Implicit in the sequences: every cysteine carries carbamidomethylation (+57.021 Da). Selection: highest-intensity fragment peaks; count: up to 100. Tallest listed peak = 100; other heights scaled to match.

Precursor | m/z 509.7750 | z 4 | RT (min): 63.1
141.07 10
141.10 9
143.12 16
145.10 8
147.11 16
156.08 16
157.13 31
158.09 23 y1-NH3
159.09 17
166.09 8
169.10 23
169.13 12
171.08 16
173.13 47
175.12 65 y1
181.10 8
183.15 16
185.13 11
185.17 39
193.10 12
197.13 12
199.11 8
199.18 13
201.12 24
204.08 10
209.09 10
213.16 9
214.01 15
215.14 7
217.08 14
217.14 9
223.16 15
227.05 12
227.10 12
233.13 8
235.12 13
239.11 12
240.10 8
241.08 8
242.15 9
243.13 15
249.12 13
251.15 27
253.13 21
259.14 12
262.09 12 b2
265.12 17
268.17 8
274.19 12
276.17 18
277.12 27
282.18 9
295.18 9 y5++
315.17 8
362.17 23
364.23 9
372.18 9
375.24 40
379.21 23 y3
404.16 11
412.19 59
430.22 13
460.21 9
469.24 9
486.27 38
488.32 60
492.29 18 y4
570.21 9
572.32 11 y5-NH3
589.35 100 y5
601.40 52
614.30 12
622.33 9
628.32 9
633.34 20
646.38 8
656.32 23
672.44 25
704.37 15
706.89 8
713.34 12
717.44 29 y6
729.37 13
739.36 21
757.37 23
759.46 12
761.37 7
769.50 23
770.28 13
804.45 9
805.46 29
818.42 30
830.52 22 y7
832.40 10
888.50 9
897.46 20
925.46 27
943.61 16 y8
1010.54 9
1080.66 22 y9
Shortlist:
1) TCAGTNTHLHLIKPLGFR - 99%
Mods: only the fixed ones
Elemental formula: C90H146N28O24S
Intensity explained: 19%
Bond coverage: 9 of 17
Protein match: Putative tRNA (cytidine(34)-2'-O)-methyltransferase (trmL, A0A6B0C4L8)
Observed mass: 2035.071 Da
Apparently also in the isolation window: LCRPETPAIIVTR (3+), giving y2 276.17, y3 375.24, b3 430.22, y4 488.32, y5 601.40, b5 656.32, y6 672.44, b6 757.37, y7 769.50, b8 925.46

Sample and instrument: The sample originates from Staphylococcus aureus. Recorded for this sample: strain: SA191REV (sequence type 239); material: cells; medium: LB. Proteins were digested with trypsin. MS used: Q Exactive HF.